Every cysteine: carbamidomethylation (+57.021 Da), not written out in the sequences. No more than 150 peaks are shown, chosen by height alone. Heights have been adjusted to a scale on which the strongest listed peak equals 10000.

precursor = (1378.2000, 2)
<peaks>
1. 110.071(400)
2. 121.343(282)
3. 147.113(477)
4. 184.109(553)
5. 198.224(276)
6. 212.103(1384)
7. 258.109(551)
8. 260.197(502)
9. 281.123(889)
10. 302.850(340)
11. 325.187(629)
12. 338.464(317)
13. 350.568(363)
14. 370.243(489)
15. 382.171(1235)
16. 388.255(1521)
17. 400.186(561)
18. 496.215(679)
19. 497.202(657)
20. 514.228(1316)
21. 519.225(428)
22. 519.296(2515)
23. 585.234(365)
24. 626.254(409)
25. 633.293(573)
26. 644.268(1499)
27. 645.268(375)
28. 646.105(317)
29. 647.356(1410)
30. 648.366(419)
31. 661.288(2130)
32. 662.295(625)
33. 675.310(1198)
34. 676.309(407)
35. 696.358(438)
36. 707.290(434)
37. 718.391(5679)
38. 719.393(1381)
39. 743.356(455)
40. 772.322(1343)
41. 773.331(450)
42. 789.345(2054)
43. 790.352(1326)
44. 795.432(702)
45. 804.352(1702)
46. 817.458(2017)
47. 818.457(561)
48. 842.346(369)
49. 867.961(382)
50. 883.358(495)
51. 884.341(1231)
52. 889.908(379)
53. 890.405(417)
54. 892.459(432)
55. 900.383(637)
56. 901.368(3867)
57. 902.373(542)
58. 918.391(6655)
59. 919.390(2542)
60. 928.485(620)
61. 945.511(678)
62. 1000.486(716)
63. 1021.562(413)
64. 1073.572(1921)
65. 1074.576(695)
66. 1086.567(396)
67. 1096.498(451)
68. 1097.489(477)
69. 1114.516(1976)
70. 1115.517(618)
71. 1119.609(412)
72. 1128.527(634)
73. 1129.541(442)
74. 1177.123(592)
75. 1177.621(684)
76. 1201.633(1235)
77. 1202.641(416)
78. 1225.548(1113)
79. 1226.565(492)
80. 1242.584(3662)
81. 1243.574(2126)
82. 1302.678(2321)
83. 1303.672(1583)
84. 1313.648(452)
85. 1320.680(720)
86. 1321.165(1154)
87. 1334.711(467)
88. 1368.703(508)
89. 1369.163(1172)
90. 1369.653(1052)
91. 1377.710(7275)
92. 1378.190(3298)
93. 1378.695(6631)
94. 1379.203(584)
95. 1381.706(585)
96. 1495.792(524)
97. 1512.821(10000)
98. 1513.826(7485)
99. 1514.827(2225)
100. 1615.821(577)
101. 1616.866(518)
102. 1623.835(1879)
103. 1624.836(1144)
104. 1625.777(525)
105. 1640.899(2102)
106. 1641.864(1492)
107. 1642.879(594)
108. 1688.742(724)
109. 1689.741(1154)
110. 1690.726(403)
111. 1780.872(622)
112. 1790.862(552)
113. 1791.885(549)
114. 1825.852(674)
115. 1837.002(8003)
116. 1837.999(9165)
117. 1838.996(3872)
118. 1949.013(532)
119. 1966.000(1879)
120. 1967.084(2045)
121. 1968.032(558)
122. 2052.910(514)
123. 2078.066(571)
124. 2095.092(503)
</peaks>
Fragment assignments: y1 (147.11); a2 (184.11); b2 (212.10); internal QE (258.11); y2 (260.20); b3-H2O (281.12); internal PVQ (325.19); y3-H2O (370.24); b4-H2O (382.17); y3 (388.26); b4 (400.19); b5-H2O (496.22); b5-NH3 (497.20); b5 (514.23); y4 (519.30); b6-NH3 (644.27); b6-NH3 M+1 (645.27); y5 (647.36); b6 (661.29); b6 M+1 (662.30); internal PSTNFQ (675.31); internal PSTNFQ M+1 (676.31); y6 (718.39); y6 M+1 (719.39); b7-NH3 (772.32); b7-NH3 M+1 (773.33); b7 (789.35); b7 M+1 (790.35); y7 (817.46); y7 M+1 (818.46); a8 (890.41); b8-H2O (900.38); b8-NH3 (901.37); b8-NH3 M+1 (902.37); b8 (918.39); b8 M+1 (919.39); y8-NH3 (928.49); y8 (945.51); y9 (1073.57); y9 M+1 (1074.58); b10-H2O (1096.50); b10-NH3 (1097.49); b10 (1114.52); b10 M+1 (1115.52); y10 (1201.63); y10 M+1 (1202.64); b11-NH3 (1225.55); b11 (1242.58); y11 (1302.68); y11 M+1 (1303.67); y23(2+) (1320.68); precursor-H2O(2+) (1368.70); precursor-NH3(2+) (1369.16); precursor-NH3(2+) M+1 (1369.65); y13-NH3 (1495.79); y13 (1512.82); y13 M+1 (1513.83); y13 M+2 (1514.83); y14-NH3 (1623.84); y14-NH3 M+1 (1624.84); y14 (1640.90); y16 (1837.00); y16 M+1 (1838.00); y16 M+2 (1839.00); y17-NH3 (1949.01)
Suggested sequence: NPSTNFQEPVQPLTQQQVAQMQLK via the M+1 peak
Certainty: good
Runners-up: n/a
Molecular formula: C119H192N34O39S
Calculated mass: 2753.3807 Da
Intensity explained: 69%
Bonds covered: 20 of 23
Species: Homo sapiens
Order not shown by the fragments: S3-T4, P9-V10, P12-L13

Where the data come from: Source organism: Homo sapiens. Experimental condition: strain: MCF7; material: cell line. For digestion, trypsin was used. Method used for fragmentation: HCD.